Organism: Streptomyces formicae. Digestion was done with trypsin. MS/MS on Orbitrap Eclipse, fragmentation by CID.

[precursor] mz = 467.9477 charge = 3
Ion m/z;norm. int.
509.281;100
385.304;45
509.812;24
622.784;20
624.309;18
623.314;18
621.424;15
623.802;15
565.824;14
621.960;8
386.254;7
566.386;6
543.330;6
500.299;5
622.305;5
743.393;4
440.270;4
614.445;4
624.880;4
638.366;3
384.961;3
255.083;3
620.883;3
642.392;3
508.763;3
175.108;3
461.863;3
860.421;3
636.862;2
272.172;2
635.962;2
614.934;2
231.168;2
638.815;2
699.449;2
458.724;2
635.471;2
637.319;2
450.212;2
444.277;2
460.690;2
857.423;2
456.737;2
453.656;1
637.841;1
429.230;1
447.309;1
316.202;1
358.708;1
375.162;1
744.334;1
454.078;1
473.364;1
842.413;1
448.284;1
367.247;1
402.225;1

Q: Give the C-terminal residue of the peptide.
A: R, that is, arginine.

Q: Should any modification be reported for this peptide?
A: Yes. Modification entry: a TMTpro tag on the N-terminus.

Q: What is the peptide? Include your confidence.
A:
1. (+304.21)-RVVGWDLPR | 98%

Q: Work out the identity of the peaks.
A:
b1(2+)	231.168
y2	272.172
y3-18	367.247
y4	500.299
b6(2+)	509.281
b7(2+)	565.824
b4-17	699.449
y6	743.393

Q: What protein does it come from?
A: Tricorn protease homolog (KY5_2665c, A0A291Q885), residues 933 to 941.